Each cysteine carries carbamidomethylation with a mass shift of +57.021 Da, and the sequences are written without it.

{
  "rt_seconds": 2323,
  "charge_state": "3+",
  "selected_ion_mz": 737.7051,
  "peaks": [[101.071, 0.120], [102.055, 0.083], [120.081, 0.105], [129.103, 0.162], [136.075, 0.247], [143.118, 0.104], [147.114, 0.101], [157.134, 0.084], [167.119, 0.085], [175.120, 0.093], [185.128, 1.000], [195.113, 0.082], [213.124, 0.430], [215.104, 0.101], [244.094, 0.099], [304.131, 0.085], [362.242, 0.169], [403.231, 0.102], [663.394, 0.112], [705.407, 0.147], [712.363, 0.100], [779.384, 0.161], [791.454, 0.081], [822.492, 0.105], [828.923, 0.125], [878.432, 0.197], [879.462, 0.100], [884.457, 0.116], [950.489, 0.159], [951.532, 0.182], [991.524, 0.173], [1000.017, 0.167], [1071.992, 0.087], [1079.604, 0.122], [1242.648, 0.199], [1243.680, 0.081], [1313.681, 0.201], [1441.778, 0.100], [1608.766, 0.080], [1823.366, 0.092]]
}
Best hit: (+42.01)-GIVDQSQQAYQEAFEISKK 0.90
Modified residues: acetylation on the N-terminus; Share of listed intensity explained: 59%; Source protein: 14-3-3 protein zeta/delta (YWHAZ, P63104)
What each peak is: y1+ = 147.114, y3+ = 362.242, y8+ = 951.532, y10+ = 1242.648, y11+ = 1313.681, y14++ = 828.923, b2+ = 213.124, y1-H2O+ = 129.103, y7-NH3++ = 403.231, y12-H2O++ = 712.363, b2-H2O+ = 195.113, a2+ = 185.128, internal-VD = 215.104, internal-DQ = 244.094, immonium Q = 101.071, immonium E = 102.055, immonium F = 120.081, immonium Y = 136.075

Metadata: Species of origin: Homo sapiens. Protein cleavage by trypsin. The fragmentation method was HCD.